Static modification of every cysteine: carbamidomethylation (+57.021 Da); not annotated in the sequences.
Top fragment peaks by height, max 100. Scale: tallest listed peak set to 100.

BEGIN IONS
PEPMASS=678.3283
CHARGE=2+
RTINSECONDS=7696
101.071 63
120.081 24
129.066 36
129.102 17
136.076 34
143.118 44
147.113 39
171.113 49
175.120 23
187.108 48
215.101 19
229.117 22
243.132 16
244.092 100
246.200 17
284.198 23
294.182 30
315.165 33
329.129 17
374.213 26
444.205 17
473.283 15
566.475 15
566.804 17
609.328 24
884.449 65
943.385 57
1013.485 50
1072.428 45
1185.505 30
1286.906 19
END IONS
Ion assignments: 147.11 y1 +K, 294.18 y2 +F, 609.33 y5 +SEV, 884.45 y7 +FQ, 1013.49 y8 +E, 129.07 b2 +GA, 244.09 b3 +D, 129.10 y1-H2O, 101.07 a2, 187.11 internal DV-CO, 215.10 internal DV, 229.12 internal VE, 444.21 internal QSEV, 120.08 imm. F
Match: GADVEFQSEVFK, probability 99%
Modified residues: none | Chemical formula: C61H90N14O21 | Monoisotopic mass: 1354.6405 Da | Share of listed intensity explained: 54% | Bond coverage: 7 of 11 | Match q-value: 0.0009 | Protein match: Ketol-acid reductoisomerase, chloroplastic (LOC112274346, A0A2K1ISS6) | Taxon: Physcomitrium patens

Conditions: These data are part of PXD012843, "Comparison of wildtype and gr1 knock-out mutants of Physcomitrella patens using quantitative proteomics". The sample was sourced from Physcomitrium patens. Sample conditions: material: protonema; treatment: high light; time: 1 h; mixed genotypes: wild type background (plastid roGFP2 sensor line) and gr1 knockout. Digestion protease: trypsin. Mass spectrometer Q Exactive, fragmentation HCD.